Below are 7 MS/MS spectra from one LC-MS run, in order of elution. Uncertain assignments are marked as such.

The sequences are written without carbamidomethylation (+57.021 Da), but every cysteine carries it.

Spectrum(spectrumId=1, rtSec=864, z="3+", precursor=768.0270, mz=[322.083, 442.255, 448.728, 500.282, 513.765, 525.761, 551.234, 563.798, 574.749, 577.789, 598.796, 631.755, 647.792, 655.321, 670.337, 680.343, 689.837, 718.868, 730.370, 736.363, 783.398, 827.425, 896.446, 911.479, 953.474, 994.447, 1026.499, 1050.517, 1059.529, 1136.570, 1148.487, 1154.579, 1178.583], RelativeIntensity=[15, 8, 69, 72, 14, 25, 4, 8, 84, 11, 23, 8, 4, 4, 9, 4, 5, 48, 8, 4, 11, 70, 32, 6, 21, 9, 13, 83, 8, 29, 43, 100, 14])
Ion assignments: no assignments
Match: not identified

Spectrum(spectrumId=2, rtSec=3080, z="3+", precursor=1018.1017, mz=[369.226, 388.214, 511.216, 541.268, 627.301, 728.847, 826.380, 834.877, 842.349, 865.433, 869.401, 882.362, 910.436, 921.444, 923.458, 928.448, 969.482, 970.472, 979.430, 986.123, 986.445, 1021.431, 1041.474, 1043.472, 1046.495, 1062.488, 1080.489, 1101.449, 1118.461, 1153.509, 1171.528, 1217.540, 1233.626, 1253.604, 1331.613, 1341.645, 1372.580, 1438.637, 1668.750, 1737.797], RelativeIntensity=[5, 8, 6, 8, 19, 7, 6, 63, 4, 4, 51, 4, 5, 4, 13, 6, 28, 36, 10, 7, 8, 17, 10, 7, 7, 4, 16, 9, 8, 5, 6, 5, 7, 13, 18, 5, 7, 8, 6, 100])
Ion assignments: 1737.797 = y16-H3PO4; 869.401 = y16-H3PO4²⁺; 1041.474 = y18²⁺; 1101.449 = b10-NH3; 541.268 = b5; 1118.461 = b10; 388.214 = y4; 1372.580 = y25-H3PO4²⁺; 728.847 = y13²⁺; 1043.472 = y9; 928.448 = y8; 1668.750 = b16-H3PO4; 910.436 = y8-H2O; 1217.540 = b11; 842.349 = b8
Match: PITNDGEDEFVPS(ph)DGLDKDEYTFSPGK, highly likely, 85%
Molecular formula: C130H191N30O53P
Matched intensity: 43%

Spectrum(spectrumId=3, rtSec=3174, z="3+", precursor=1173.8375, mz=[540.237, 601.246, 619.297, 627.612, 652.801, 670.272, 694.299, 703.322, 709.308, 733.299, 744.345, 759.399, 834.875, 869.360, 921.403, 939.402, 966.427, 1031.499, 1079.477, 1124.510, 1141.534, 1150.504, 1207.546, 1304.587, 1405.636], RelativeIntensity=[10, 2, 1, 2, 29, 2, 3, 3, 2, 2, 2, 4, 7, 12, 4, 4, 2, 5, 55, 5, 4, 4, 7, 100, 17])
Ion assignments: no assignments
Match: not identified

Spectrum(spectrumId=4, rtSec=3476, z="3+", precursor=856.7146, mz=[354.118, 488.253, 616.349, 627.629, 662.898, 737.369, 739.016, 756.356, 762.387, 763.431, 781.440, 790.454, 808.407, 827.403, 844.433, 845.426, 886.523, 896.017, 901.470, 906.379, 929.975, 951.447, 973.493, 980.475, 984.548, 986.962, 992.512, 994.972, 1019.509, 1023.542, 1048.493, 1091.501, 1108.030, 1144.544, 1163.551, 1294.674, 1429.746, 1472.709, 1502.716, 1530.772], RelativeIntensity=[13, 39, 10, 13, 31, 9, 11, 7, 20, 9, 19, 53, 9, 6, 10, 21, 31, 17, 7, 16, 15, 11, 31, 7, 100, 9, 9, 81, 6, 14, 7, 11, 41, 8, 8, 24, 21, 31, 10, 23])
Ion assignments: 994.972 = y17²⁺; 1108.030 = y19²⁺; 488.253 = y4; 1472.709 = y12; 739.016 = y19³⁺; 951.447 = y16²⁺; 616.349 = y5; 763.431 = y6
Match: SVS(ph)PESNDSISEELNHFKPIVC, about even, 55%; S(ph)VSPESNDSISEELNHFKPIVC, less likely, 35%
Localization is not certain.

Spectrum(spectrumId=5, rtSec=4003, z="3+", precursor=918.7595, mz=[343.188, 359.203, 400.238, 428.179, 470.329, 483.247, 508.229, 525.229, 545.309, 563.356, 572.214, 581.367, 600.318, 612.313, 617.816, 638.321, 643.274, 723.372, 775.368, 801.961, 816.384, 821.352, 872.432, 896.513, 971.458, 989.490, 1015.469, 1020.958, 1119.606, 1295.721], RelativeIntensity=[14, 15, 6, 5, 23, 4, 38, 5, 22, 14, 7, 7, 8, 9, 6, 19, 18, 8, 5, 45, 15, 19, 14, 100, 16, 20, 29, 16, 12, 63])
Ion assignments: 508.229 = y9²⁺; 1015.469 = y9; 821.352 = y7; 359.203 = y3; 563.356 = b6-H2O; 1119.606 = b14; 723.372 = y7-H3PO4; 581.367 = b6
Match: TPGVLLPGAGGAAGFGM(ox)TS(ph)PPPPTS(ph)PSR picked at isotope +1, less likely, 35%; TPGVLLPGAGGAAGFGM(ox)T(ph)SPPPPTS(ph)PSR picked at isotope +1, less likely, 10%
Localization is not certain.

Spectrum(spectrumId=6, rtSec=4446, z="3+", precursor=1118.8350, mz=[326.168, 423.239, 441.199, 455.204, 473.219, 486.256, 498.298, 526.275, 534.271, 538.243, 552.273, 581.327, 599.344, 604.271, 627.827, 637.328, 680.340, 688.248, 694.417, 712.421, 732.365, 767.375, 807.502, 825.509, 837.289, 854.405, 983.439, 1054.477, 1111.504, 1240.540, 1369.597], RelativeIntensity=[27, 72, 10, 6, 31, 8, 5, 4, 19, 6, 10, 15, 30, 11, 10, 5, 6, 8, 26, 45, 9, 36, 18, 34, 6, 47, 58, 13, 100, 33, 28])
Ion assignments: 1111.504 = y11; 423.239 = y4; 983.439 = y9; 854.405 = y8; 712.421 = b7; 767.375 = y7; 825.509 = b8; 1240.540 = y12; 599.344 = b6; 1369.597 = y13; 694.417 = b7-H2O; 534.271 = y5-H2O; 807.502 = b8-H2O; 581.327 = b6-H2O; 1054.477 = y10; 552.273 = y5; 680.340 = y6
Match: LLTAAELLLDYDTGS(ph)EEAEEGAESSQEPVAH, about even, 55%; LLTAAELLLDYDT(ph)GSEEAEEGAESSQEPVAH, less likely, 30%; LLTAAELLLDY(ph)DTGSEEAEEGAESSQEPVAH, less likely, 5%
Localization is not certain.

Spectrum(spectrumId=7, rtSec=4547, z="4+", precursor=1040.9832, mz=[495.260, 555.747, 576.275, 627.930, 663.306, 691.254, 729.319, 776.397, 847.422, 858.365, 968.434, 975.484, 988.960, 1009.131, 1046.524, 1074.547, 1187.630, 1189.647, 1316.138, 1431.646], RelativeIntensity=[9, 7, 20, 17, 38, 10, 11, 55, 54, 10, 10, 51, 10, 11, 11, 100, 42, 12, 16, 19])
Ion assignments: 1074.547 = y10; 776.397 = y7; 847.422 = y8; 975.484 = y9; 1187.630 = y11; 663.306 = y6; 576.275 = y5
Match: AASEQQADTSGGDS(ph)PKDESKPPFSYAQLIVQAISSAQDR picked at isotope +1, less likely, 25%; AASEQQADTSGGDSPKDESKPPFS(ph)YAQLIVQAISSAQDR picked at isotope +1, less likely, 5%; AASEQQADTSGGDSPKDES(ph)KPPFSYAQLIVQAISSAQDR picked at isotope +1, less likely, 5%; AASEQQADTS(ph)GGDSPKDESKPPFSYAQLIVQAISSAQDR picked at isotope +1, less likely, 5%
Localization is not certain.

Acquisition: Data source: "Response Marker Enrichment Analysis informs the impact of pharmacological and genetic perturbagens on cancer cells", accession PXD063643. The sample derives from Homo sapiens. This study builds and validates an enrichment method, Response Marker Enrichment Analysis, for inferring the effects of drugs on cancer cells from proteomics data. In this phosphoproteomics set, three acute myeloid leukaemia cell lines (P31/FUJ, MV4-11, HL-60) were treated with cytarabine for 2, 6 or 24 hours or left as controls, in triplicate, to build compound activity marker signatures. Cells lysed in urea buffer, digested with trypsin beads, desalted on C18 plus carbon tips, phosphopeptides enriched with TiO2; label-free LC-MS/MS on a Q Exactive. Recorded for this sample: strain: P31/FUJ; material: acute myeloid leukaemia cell line cells; health: acute myeloid leukaemia; treatment: cytarabine; dose: 2 µM; time: 2 h; extract: phosphopeptide enrichment (TiO2). Digestion was done with trypsin. The instrument in this experiment was Q Exactive.